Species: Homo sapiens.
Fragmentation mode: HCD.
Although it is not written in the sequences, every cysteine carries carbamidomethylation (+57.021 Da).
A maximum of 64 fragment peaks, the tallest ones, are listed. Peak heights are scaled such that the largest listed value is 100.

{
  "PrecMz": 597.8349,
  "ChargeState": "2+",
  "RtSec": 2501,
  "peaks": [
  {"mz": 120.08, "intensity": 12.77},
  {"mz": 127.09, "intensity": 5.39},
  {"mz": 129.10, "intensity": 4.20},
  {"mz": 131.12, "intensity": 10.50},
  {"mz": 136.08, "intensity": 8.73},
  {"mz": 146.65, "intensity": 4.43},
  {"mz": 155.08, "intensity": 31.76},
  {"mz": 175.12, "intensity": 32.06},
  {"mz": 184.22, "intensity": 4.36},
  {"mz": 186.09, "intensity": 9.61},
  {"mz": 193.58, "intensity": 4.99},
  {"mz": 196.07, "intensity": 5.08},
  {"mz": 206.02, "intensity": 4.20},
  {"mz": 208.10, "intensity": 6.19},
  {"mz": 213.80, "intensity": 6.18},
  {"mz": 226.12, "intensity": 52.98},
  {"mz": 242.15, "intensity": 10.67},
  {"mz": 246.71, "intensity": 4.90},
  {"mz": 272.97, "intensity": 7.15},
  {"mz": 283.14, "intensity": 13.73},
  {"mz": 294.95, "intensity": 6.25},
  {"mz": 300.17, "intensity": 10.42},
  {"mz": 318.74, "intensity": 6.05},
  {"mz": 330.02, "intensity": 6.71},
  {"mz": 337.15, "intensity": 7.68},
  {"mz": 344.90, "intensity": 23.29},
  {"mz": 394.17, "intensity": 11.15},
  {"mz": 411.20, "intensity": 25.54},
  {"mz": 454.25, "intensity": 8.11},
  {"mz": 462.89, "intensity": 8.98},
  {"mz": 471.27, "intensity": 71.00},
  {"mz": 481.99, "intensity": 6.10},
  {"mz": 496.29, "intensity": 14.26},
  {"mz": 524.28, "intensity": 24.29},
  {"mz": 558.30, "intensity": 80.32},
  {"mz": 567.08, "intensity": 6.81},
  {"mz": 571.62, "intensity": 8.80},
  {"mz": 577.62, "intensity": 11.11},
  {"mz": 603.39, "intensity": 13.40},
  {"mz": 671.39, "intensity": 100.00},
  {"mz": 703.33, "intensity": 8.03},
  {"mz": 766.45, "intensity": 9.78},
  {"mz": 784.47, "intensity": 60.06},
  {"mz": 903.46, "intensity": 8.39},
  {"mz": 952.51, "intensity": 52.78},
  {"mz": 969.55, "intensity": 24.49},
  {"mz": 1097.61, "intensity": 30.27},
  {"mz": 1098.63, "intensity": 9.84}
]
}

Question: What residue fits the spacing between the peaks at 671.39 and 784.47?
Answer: Taking the difference yields 113.08, in agreement with leucine or isoleucine (L/I), residue mass 113.08.

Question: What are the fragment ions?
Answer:
175.12: y1 +R
471.27: y5
558.30: y6 +S
671.39: y7 +L
784.47: y8 +L
969.55: y10 +GQ
1097.61: y12 +GA
155.08: b2 +PG
226.12: b3 +A
283.14: b4 +G
411.20: b5 +Q
524.28: b6 +L
300.17: y3-NH3
454.25: y5-NH3
766.45: y8-H2O
952.51: y10-NH3
394.17: b5-NH3
127.09: a2
496.29: a6
186.09: int(GQ)
242.15: int(QL)

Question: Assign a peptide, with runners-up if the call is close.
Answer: PGAGQLLSPGAAR
Confidence: 0.99
Close rivals: none found